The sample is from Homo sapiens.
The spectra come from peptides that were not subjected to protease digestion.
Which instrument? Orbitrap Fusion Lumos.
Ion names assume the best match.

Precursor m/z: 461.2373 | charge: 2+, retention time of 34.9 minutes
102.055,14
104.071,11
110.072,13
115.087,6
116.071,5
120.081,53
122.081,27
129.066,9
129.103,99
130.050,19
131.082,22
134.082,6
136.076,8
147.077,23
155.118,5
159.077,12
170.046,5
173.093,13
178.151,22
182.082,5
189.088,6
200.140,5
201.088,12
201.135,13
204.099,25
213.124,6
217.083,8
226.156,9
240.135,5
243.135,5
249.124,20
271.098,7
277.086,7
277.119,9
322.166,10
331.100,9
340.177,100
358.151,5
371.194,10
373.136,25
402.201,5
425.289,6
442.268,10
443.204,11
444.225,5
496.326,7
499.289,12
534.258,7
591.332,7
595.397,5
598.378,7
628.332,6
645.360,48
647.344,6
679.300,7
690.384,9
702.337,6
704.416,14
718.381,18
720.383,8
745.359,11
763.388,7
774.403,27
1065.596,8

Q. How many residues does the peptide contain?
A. Length: 8 residues.

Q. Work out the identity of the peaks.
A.
E immonium	102.055
F immonium	120.081
y1-H2O	129.066
y1-NH3	130.050
y1	147.077
y2	204.099
a2	249.124
b2	277.119
y4-NH3	371.194
KELA internal	442.268
b4	534.258
y6-NH3	628.332
y6	645.360
b5	647.344
a6	690.384
b6	718.381
y7	774.403

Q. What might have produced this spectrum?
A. FEKELAGQ - high, 99%

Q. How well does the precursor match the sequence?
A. Against the calculated m/z of 461.2374, the error is -0.3 ppm.

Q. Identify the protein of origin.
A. Ladinin-1 (LAD1, O00515), residues 445 to 452.

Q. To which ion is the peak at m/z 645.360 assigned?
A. m/z 645.360 is labelled y6, which refers to the last 6 residues (KELAGQ), charge 1+.